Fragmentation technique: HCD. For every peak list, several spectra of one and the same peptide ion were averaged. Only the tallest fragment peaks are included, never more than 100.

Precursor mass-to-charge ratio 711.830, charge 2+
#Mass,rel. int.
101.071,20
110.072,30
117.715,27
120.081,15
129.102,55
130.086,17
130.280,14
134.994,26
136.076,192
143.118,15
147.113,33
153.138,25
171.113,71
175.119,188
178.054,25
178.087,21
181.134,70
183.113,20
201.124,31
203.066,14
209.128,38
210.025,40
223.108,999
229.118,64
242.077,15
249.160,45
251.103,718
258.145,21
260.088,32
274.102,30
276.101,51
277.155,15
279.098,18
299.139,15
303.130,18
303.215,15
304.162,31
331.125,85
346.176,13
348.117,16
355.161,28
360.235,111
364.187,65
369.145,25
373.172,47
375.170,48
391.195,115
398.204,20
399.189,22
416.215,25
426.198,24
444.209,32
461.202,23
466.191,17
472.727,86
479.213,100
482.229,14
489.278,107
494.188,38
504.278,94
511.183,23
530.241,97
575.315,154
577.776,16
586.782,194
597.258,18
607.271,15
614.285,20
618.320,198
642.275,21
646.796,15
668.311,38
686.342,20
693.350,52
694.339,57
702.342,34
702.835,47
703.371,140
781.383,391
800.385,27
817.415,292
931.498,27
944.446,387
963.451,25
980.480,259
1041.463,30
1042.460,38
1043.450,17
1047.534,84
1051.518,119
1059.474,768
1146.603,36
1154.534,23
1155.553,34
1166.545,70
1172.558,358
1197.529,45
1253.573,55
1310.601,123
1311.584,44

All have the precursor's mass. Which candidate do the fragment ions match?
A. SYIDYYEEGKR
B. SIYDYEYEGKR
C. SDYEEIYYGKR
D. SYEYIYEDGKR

Best fit: A

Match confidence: 0.99
Matched peaks: 175.119 is y1+; 303.215 is y2+; 360.235 is y3+; 489.278 is y4+; 618.320 is y5+; 781.383 is y6+; 391.195 is y6++; 944.446 is y7+; 472.727 is y7++; 1059.474 is y8+; 530.241 is y8++; 1172.558 is y9+; 586.782 is y9++; 668.311 is y10++; 251.103 is b2+; 364.187 is b3+; 479.213 is b4+; 642.275 is b5+; 1041.463 is y8-H2O+; 577.776 is y9-H2O++; 346.176 is b3-H2O+; 461.202 is b4-H2O+; 223.108 is a2+; 614.285 is a5+; 201.124 is int(ID-CO); 229.118 is int(ID); 249.160 is int(YI-CO); 277.155 is int(YI); 279.098 is int(DY); 444.209 is int(EEGK); 136.076 is Imm-Y; 1042.460 is y8-H2O+ M+1; 1043.450 is y8-H2O+ M+2